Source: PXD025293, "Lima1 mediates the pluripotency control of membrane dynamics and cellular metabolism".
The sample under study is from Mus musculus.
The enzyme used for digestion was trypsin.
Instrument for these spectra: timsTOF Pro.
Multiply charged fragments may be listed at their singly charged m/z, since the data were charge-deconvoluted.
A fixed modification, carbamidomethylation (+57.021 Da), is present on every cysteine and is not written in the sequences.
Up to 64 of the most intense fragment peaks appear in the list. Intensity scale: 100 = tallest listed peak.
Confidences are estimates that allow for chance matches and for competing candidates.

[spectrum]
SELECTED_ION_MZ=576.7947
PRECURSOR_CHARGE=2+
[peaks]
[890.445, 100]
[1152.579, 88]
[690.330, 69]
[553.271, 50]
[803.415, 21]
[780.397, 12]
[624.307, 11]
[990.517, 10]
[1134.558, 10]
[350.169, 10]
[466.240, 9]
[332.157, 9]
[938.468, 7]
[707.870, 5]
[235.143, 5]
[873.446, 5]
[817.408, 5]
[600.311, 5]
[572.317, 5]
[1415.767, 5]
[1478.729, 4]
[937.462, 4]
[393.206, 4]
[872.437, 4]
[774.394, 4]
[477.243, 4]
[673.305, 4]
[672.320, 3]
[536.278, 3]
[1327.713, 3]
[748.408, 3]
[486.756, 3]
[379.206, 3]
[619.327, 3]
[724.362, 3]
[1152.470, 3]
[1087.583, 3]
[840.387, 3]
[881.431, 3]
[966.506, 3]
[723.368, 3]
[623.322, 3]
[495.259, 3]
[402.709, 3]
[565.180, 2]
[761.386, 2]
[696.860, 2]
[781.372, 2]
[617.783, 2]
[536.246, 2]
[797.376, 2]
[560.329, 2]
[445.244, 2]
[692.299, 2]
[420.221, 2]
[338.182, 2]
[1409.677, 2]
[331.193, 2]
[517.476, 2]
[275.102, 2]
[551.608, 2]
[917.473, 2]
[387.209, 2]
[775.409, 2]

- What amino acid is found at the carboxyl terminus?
  Arginine, written R.

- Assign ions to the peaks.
  235.143 [a2], 332.157 [b3-H2O], 338.182 [int. SIH], 350.169 [b3], 379.206 [y3], 393.206 [y7-H2O(2+)], 445.244 [b4-H2O], 466.240 [y4], 495.259 [y9(2+)], 536.246 [y5-NH3], 553.271 [y5], 572.317 [a5], 600.311 [b5], 672.320 [y6-H2O], 673.305 [y6-NH3], 690.330 [y6], 803.415 [y7], 872.437 [y8-H2O], 890.445 [y8], 1152.579 [precursor]

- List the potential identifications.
  #1 YVSIHSSGFR (confidence 99%)